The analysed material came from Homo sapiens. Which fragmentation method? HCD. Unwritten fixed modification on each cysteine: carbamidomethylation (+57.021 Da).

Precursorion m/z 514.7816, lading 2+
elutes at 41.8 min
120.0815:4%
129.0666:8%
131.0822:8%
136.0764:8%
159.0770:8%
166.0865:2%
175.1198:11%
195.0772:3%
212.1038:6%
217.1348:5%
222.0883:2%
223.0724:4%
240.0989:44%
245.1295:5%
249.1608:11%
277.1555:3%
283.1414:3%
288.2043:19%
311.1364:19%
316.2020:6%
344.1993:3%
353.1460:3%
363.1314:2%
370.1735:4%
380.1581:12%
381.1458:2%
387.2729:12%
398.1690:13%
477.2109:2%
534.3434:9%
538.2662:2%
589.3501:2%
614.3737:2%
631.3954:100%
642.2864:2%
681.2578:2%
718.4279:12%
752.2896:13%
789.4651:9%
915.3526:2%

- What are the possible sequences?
  (-17.03)-QQASPFVLR - 0.99

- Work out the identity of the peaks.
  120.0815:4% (immonium F)
129.0666:8% (?)
131.0822:8% (AS-28 internal)
136.0764:8% (?)
159.0770:8% (AS internal)
166.0865:2% (?)
175.1198:11% (y1)
195.0772:3% (?)
212.1038:6% (a2)
217.1348:5% (PF-28 internal)
222.0883:2% (b2-18)
223.0724:4% (b2-17)
240.0989:44% (b2)
245.1295:5% (PF internal)
249.1608:11% (?)
277.1555:3% (?)
283.1414:3% (a3)
288.2043:19% (y2)
311.1364:19% (b3)
316.2020:6% (y5(2+))
344.1993:3% (PFV internal)
353.1460:3% (?)
363.1314:2% (?)
370.1735:4% (a4)
380.1581:12% (b4-18)
381.1458:2% (b4-17)
387.2729:12% (y3)
398.1690:13% (b4)
477.2109:2% (b5-18)
534.3434:9% (y4)
538.2662:2% (?)
589.3501:2% (?)
614.3737:2% (y5-17)
631.3954:100% (y5)
642.2864:2% (b6)
681.2578:2% (?)
718.4279:12% (y6)
752.2896:13% (?)
789.4651:9% (y7)
915.3526:2% (?)

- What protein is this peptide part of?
  Mediator of RNA polymerase II transcription subunit 18 (MED18, Q9BUE0), residues 63 to 71.

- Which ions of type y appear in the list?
  y1, y2, y3, y4, y5, y6 and y7.